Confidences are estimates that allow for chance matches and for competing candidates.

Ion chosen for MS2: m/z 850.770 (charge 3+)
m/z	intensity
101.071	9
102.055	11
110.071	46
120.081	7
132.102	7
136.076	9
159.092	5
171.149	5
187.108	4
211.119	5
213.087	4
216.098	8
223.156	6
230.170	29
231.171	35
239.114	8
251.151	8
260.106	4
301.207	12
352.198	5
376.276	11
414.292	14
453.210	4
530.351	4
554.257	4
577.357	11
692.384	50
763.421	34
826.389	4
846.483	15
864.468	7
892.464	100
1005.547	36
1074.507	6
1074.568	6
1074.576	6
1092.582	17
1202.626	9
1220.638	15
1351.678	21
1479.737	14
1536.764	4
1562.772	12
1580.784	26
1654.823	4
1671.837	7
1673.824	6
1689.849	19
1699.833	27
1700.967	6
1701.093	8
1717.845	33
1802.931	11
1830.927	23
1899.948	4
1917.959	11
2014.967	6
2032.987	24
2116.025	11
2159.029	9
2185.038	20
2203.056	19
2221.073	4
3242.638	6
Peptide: (+229.16)-ALYDAELSQMQTHISDTSVVL, high, 99%
Modifications: a TMT 6/10/11-plex tag on the N-terminus; Formula: C108[13C]4H181N26[15N]O38S; Monoisotopic mass: 2549.2886 Da; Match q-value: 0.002; Specificity: one end was not made by the enzyme; Order not shown by the fragments: T17-S18
Labelled peaks:
* 101.071 = immonium Q
* 102.055 = immonium E
* 110.071 = immonium H
* 132.102 = y1
* 136.076 = immonium Y
* 187.108 = internal SV
* 211.119 = internal TH-CO
* 216.098 = internal SQ
* 223.156 = internal HI-CO
* 230.170 = whole tag
* 231.171 = y2
* 239.114 = internal TH
* 251.151 = internal HI
* 260.106 = internal QM
* 301.207 = b1
* 352.198 = internal THI
* 414.292 = b2
* 453.210 = internal HISD
* 577.357 = b3
* 692.384 = b4
* 763.421 = b5
* 864.468 = a6
* 892.464 = b6
* 1005.547 = b7
* 1074.568 = b8-H2O
* 1092.582 = b8
* 1202.626 = b9-H2O
* 1220.638 = b9
* 1351.678 = b10
* 1479.737 = b11
* 1562.772 = b12-H2O
* 1580.784 = b12
* 1689.849 = a13
* 1699.833 = b13-H2O
* 1717.845 = b13
* 1802.931 = a14
* 1830.927 = b14
* 1899.948 = b15-H2O
* 1917.959 = b15
* 2014.967 = b16-H2O
* 2032.987 = b16
* 2116.025 = b17-H2O
* 2203.056 = b18-H2O
* 2221.073 = b18

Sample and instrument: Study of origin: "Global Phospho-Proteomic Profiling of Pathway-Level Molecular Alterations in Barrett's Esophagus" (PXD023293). The sample under study is from Homo sapiens. Sample conditions: material: esophageal biopsy; multiplexed: Barrett's esophagus, paired adjacent normal and non-Barrett's control biopsies. Proteolysis was carried out with trypsin. The experiment used Q Exactive HF-X as its mass spectrometer. Peaks come from MaxQuant's processed lists, in which most multiply charged fragments are given as 1+.